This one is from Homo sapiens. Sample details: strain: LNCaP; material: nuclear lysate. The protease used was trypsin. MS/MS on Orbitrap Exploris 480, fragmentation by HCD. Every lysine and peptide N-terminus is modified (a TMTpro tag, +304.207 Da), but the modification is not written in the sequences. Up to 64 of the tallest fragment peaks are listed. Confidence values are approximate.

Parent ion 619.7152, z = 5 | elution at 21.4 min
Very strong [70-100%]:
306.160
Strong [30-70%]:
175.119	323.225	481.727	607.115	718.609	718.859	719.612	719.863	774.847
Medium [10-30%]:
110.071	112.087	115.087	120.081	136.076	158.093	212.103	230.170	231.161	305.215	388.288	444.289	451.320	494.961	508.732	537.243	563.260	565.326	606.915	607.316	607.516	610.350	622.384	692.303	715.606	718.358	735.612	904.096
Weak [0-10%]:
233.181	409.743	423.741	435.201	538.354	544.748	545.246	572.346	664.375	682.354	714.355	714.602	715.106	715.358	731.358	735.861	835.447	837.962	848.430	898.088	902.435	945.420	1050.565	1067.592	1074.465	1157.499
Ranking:
#1 RQQEGFKPNYM(ox)ENREQEMR, probability 99%
Molecular formula: C118[13C]14H210N36[15N]4O41S2
Precursor mass error: +0.9 ppm
Share of listed intensity explained: 48%
Cleavages seen: 12 of 18
Protein: Paraspeckle component 1 (PSPC1, Q8WXF1)
Location: 374-392
Organism: Homo sapiens
Precursor neutral mass: 3093.540 Da
Order not fixed by the main ion series: Q2-E4, P8-N9, Y10-E12, N13-R14
What each peak is:
112.09 R-17 immonium
120.08 F immonium
136.08 Y immonium
158.09 y1-17
175.12 y1
231.16 b1^2
305.22 intact tag
306.16 y2
423.74 b4^2
435.20 y3
481.73 y7^2
494.96 b7^3
537.24 y8-18^2
545.25 y4-18
563.26 y4
565.33 b9^3
572.35 b2-17
606.92 precursor-64^5
607.12 precursor-64^5 M+1
607.32 precursor-64^5 M+2
607.52 precursor-64^5 M+3
692.30 y5
731.36 y14^3
945.42 y7-17
1050.57 b6
1074.47 y8-17